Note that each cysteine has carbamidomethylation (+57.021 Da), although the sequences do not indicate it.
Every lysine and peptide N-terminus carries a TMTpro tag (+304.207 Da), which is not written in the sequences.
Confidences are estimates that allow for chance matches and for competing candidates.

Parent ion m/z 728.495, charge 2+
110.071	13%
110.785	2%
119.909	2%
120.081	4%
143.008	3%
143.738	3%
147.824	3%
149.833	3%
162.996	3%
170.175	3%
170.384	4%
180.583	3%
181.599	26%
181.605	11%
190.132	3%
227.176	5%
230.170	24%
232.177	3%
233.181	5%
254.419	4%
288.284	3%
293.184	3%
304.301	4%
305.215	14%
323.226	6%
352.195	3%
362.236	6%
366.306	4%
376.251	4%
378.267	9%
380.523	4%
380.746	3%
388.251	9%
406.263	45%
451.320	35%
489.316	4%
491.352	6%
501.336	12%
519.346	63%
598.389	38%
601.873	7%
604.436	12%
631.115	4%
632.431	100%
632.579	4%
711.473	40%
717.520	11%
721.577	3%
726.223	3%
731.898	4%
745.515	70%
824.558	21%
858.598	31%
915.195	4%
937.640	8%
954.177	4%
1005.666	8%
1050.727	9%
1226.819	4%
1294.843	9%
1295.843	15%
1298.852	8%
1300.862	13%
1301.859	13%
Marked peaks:
  632.431 b3
  745.515 b4
  519.346 b2
  406.263 b1
  711.473 y3
  598.389 y2
  451.320 y1
  858.598 b5
  824.558 y4
  305.215 cleaved tag
  501.336 b2-H2O
  604.436 a3
  717.520 a4
  378.267 a1
  1050.727 y6
  937.640 y5
  1005.666 b6
  491.352 a2
  227.176 LL internal
  120.081 immonium F
Plausible peptides:
- TLLILFK | 0.90
- TLLIIFK | 0.05
Leucine and isoleucine cannot be told apart here.
Modified residues: only the fixed ones
Molecular formula: C59[13C]14H124N10[15N]4O15
Calculated monoisotopic mass: 1454.9722 Da
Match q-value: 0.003
Observed mass: 1454.975 Da
Order not fixed by the main ion series: none

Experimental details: The biological material was derived from Mus musculus. Enzyme: trypsin. The mass spectrometer used was Orbitrap Eclipse, with HCD as the fragmentation method.